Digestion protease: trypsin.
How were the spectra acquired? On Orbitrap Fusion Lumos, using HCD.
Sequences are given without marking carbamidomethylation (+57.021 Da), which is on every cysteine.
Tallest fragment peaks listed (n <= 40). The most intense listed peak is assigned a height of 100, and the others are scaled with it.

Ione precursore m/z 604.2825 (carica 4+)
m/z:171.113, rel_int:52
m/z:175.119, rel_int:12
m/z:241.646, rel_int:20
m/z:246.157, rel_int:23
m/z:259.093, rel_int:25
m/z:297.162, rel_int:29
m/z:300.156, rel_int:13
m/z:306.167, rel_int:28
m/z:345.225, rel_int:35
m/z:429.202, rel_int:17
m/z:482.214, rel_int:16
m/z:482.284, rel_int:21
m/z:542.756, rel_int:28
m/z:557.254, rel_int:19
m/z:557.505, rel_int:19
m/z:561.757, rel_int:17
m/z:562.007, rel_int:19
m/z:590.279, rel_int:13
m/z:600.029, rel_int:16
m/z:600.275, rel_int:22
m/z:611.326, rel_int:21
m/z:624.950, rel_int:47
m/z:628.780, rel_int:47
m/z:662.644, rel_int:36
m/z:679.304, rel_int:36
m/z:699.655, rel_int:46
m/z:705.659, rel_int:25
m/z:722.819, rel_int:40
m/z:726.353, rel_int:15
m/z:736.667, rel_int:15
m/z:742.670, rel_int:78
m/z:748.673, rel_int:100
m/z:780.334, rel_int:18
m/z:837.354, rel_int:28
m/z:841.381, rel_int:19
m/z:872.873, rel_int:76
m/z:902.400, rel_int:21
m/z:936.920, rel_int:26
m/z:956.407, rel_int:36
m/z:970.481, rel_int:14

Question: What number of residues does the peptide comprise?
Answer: It contains 22 residues.

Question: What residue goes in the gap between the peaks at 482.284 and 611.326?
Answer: The gap amounts to 129.042; the matching residue is glutamate (E) at residue mass 129.043.

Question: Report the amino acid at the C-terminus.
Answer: R, arginine.

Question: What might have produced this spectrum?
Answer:
* GLEELKANDSTGDKDDDEHVAR, probability 99%

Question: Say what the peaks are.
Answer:
171.113,b2
175.119,y1
241.646,y4++
246.157,y2
259.093,internal EE
297.162,y5-H2O++
300.156,b3
306.167,y5++
345.225,y3
429.202,b4
482.214,y13+++
482.284,y4
542.756,y9++
561.757,y20++++
562.007,y20++++ iso1
600.029,prec-NH3++++
600.275,y10++
611.326,y5
624.950,y17+++
628.780,y11++
662.644,y18+++
679.304,y12++
705.659,y19+++
722.819,y13++
726.353,y6
748.673,y20+++
780.334,y14++
837.354,y15++
841.381,y7
872.873,y16++
902.400,b17++
936.920,y17++
956.407,y8
970.481,b9